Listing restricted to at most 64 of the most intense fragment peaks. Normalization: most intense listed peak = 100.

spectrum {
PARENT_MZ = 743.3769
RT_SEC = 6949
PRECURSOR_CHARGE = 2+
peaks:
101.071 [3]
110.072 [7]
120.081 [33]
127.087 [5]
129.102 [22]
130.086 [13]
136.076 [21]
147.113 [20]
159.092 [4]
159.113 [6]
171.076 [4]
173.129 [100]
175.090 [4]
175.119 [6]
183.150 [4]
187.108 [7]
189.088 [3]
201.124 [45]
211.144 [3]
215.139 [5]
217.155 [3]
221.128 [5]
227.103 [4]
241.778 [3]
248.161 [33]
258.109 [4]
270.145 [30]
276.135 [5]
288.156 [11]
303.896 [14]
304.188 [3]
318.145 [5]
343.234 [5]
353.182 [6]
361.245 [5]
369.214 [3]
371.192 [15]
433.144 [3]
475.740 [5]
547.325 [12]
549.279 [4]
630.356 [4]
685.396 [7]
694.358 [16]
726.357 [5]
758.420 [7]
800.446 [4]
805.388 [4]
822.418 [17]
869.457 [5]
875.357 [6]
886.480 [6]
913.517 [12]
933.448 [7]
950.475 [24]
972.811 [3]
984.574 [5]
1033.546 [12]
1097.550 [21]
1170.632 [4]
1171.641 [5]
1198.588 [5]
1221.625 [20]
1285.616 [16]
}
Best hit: SLSTFQQM(+15.99)WITK
ID confidence: 0.99
Modified residues: oxidation on M8 | Intensity explained: 75% | Bond coverage: 10 of 11 | Organism: Homo sapiens | Measured neutral mass: 1484.739 Da | Stretches of unproven order: S1-L2
Assignments: 101.07: immonium Q, 120.08: immonium F, 129.10: y1-H2O, 130.09: y1-NH3, 147.11: y1, 159.09: immonium W, 171.08: int(ST-H2O), 173.13: a2, 189.09: int(ST), 201.12: b2, 215.14: int(IT), 248.16: y2, 270.15: b3-H2O, 276.14: int(FQ), 288.16: b3, 343.23: y3-H2O, 361.25: y3, 371.19: b4-H2O, 475.74: y7^2, 547.33: y4, 549.28: y8^2, 694.36: y5, 758.42: y6-CH4SO, 805.39: y6-NH3, 822.42: y6, 886.48: y7-CH4SO, 933.45: y7-NH3, 950.48: y7, 1033.55: y8-CH4SO, 1097.55: y8, 1198.59: y9, 1221.63: y10-CH4SO, 1285.62: y10

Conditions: The origin of the sample is Homo sapiens. Sample conditions: material: stimulated saliva; extract: LysC and trypsin digest; method: nano-LC C18 reversed phase, Q Exactive HF, top12 DDA HCD. Dissociation method: HCD.